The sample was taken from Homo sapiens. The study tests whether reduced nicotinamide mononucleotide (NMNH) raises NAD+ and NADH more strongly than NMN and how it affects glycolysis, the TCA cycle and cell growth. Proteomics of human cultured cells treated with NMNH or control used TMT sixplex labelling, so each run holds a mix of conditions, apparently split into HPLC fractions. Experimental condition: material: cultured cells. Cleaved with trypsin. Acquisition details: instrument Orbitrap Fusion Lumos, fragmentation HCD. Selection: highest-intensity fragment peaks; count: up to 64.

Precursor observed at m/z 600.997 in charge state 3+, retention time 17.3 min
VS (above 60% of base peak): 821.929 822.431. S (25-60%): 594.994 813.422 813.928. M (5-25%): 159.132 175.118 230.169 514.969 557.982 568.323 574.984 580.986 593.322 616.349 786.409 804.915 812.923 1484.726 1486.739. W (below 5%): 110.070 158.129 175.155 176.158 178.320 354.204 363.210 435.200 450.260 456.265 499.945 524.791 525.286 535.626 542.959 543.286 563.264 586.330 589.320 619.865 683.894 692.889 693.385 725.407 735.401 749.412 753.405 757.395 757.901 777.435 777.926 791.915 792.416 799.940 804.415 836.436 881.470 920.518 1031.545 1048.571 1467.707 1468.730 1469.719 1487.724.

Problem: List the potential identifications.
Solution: EEK[TMT6plex]HQK[TMT6plex]QMER, probability 99%

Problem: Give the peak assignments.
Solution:
175.118	y1
435.200	y3
563.264	y4
920.518	y5
1048.571	y6
524.791	y6(2+)
593.322	y7(2+)
514.969	y8(3+)
557.982	y9(3+)
616.349	b3
753.405	b4
881.470	b5
619.865	b6(2+)
683.894	b7(2+)
749.412	b8(2+)
813.928	b9(2+)
1031.545	y6-NH3
735.401	b4-H2O
594.994	parent-H2O(3+)
110.070	imm H
230.169	intact tag